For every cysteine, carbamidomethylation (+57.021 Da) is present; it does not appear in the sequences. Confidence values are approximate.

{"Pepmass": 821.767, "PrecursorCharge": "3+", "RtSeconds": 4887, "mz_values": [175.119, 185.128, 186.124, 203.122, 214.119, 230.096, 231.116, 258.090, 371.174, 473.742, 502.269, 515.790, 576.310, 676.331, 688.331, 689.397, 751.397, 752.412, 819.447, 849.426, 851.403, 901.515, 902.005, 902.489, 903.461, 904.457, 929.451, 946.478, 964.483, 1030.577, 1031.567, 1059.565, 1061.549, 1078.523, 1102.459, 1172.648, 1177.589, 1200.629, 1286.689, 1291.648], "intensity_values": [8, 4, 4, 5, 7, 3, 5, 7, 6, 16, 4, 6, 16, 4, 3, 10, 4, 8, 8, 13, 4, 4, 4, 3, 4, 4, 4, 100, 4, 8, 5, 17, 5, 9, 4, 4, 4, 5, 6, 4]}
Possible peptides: {"VMSALGEYLNVNILPCIGGTSVR": "confident"}
Formula: C107H179N29O33S2
Theoretical neutral mass: 2462.2662 Da
Backbone bonds with an ion: 14 of 22
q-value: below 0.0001
Matched peaks: 175.119 is y1 | 185.128 is internal-AL | 186.124 is internal-NV-CO | 203.122 is a2 | 214.119 is internal-NV | 230.096 is internal-PC-CO | 231.116 is b2 | 258.090 is internal-PC | 371.174 is b4-H2O | 473.742 is y9^2 | 502.269 is b5 | 576.310 is y6 | 688.331 is b7 | 689.397 is y7 | 849.426 is y8 | 851.403 is b8 | 929.451 is y9-NH3 | 946.478 is y9 | 964.483 is b9 | 1059.565 is y10 | 1078.523 is b10 | 1172.648 is y11 | 1177.589 is b11 | 1286.689 is y12 | 1291.648 is b12

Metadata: Digest: trypsin. Fragmentation | HCD.